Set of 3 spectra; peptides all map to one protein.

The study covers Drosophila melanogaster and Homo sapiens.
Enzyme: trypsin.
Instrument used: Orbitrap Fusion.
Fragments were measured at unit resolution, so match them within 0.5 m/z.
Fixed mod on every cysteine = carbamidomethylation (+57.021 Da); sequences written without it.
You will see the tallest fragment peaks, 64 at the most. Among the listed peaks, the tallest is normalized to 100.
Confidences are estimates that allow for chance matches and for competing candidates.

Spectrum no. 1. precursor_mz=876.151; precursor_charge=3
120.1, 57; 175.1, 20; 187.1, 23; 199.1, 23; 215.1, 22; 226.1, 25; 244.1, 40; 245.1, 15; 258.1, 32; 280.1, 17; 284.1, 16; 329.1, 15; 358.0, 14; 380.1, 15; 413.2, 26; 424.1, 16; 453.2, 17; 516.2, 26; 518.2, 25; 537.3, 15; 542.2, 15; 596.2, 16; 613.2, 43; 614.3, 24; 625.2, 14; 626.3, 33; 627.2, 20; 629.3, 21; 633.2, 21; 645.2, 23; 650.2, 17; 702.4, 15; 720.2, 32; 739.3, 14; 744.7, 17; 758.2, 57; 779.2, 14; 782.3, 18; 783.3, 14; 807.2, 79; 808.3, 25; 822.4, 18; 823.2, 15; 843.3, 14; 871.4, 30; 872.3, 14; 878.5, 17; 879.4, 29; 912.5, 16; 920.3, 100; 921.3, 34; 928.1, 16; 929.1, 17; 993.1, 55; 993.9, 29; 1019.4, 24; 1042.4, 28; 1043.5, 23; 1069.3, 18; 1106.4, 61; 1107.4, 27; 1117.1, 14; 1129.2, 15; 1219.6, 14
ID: ITGMLLEIPTPQLLSVISSDETLR (0.99)
Marked peaks:
  175.1 y1 +R
  518.2 y4 +ETL
  633.2 y5 +D
  720.2 y6 +S
  807.2 y7 +S
  920.3 y8 +I
  1019.4 y9 +V
  1106.4 y10 +S
  1219.6 y11 +L
  779.2 y14++ +PQL
  878.5 y16++ +PT
  215.1 b2 +IT
  516.2 b5 +GML
  629.3 b6 +L
  758.2 b7 +E
  871.4 b8 +I
  187.1 a2
  244.1 a3
  843.3 a8
  808.3 y7 isotope
  872.3 b8 isotope
  921.3 y8 isotope
  1107.4 y10 isotope

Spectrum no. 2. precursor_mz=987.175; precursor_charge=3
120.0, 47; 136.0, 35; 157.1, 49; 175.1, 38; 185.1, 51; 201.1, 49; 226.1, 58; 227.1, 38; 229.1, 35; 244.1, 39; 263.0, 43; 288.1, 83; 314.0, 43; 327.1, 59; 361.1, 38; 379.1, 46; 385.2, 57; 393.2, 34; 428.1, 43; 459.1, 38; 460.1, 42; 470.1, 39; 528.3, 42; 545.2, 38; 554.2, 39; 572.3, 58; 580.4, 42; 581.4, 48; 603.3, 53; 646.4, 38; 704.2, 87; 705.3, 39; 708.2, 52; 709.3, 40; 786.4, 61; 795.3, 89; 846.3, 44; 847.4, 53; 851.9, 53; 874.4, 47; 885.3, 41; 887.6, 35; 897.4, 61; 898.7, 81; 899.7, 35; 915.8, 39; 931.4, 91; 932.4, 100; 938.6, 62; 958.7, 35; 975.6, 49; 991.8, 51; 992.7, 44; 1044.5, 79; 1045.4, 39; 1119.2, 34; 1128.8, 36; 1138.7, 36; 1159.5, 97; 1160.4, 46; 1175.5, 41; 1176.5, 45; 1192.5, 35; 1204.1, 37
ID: ALEALKDGVFDVLPDNSMINLTAEDLR (0.99)
Marked peaks:
  175.1 y1 +R
  288.1 y2 +L
  603.3 y5 +AED
  704.2 y6 +T
  931.4 y8 +NL
  1175.5 y10 +MI
  795.3 y14++
  851.9 y15++ +L
  185.1 b2 +AL
  314.0 b3 +E
  385.2 b4 +A
  897.4 b9
  1159.5 b11 +FD
  580.4 b11++
  1128.8 b21++
  157.1 a2 or y1-H2O
  958.7 y17++ or b18++
  1044.5 y9 or b10
  120.0 Imm-F
  705.3 y6 isotope
  1160.4 b11 isotope

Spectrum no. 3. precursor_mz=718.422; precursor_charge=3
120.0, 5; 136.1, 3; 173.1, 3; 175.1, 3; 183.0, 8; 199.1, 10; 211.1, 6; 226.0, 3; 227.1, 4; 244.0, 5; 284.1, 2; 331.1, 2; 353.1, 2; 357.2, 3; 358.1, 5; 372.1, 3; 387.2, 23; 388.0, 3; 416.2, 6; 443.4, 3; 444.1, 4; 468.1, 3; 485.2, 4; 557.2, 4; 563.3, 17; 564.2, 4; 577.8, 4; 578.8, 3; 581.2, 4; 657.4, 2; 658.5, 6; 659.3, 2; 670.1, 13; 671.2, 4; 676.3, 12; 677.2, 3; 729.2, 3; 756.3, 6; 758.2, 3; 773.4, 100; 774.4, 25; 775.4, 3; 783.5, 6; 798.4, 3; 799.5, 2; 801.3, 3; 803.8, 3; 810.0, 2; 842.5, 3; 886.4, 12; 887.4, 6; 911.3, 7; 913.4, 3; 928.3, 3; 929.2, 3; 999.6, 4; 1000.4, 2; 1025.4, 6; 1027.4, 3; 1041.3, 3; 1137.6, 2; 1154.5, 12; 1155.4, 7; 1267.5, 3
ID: LIGLCLLQNELLPLFLQR (0.99)
Marked peaks:
  175.1 y1 +R
  416.2 y3 +LQ
  563.3 y4 +F
  676.3 y5 +L
  773.4 y6 +P
  387.2 y6++
  886.4 y7 +L
  999.6 y8 +L
  227.1 b2 +LI
  284.1 b3 +G
  557.2 b5 +LC
  670.1 b6 +L
  783.5 b7 +L
  1025.4 b9 +QN
  1154.5 b10 +E
  577.8 b10++
  756.3 y6-NH3
  199.1 a2
  120.0 Imm-F
  564.2 y4 isotope
  671.2 b6 isotope
  677.2 y5 isotope
  774.4 y6 isotope
  887.4 y7 isotope
  1000.4 y8 isotope
  1155.4 b10 isotope

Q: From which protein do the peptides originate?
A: E3 ubiquitin-protein ligase hyd (hyd, P51592, Drosophila melanogaster).